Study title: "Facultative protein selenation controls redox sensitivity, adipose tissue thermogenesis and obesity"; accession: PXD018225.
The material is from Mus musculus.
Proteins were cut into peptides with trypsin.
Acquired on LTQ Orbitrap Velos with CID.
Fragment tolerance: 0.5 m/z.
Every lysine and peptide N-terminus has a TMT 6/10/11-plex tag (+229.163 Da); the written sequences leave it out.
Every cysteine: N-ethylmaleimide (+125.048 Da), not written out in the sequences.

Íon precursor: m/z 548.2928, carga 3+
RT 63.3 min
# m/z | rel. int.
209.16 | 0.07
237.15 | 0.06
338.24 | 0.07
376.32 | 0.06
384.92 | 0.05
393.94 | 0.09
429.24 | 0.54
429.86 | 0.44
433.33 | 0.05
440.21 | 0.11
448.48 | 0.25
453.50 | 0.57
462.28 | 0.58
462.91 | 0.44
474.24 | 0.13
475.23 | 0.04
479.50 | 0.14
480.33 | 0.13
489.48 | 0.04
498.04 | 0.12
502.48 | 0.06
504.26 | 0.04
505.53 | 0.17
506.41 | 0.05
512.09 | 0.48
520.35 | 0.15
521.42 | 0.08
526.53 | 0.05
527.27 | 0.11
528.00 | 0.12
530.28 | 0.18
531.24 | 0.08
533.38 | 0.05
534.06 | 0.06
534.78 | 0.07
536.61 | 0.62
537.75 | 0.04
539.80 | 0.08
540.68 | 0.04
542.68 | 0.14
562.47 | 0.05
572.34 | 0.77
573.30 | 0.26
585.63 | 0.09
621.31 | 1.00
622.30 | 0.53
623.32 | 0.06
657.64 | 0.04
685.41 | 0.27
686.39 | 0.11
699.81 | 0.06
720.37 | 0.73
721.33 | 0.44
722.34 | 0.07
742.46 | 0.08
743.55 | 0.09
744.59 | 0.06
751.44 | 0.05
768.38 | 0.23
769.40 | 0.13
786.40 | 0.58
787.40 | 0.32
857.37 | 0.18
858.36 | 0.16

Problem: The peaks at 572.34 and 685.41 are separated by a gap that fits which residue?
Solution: The observed gap, 113.07, agrees with the residue mass of leucine or isoleucine (L/I), 113.08.

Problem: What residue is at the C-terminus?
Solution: Arginine, symbol R.

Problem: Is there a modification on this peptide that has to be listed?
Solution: No, there is none to report.

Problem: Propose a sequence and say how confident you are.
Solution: VGADLTHVFCAR, probability 0.99

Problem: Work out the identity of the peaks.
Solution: y3 (474.24); y4 (621.31); y5 (720.37); y6 (857.37); y8²⁺ (536.61); b4 (572.34); b5 (685.41); b6 (786.40); b6²⁺ (393.94); b7²⁺ (462.28); b8²⁺ (512.09); b9²⁺ (585.63); y8-H2O²⁺ (527.27); b7-H2O²⁺ (453.50); y6²⁺ or a3 (429.24); precursor-H2O³⁺ (542.68); y3+i (475.23); b4+i (573.30); y4+i (622.30); b5+i (686.39); y5+i (721.33); b6+i (787.40)

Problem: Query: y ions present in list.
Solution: y3, y4, y5, y6 and y8.

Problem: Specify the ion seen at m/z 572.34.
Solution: The signal at m/z 572.34 is annotated b4: the first 4 residues (VGAD), charge 1+.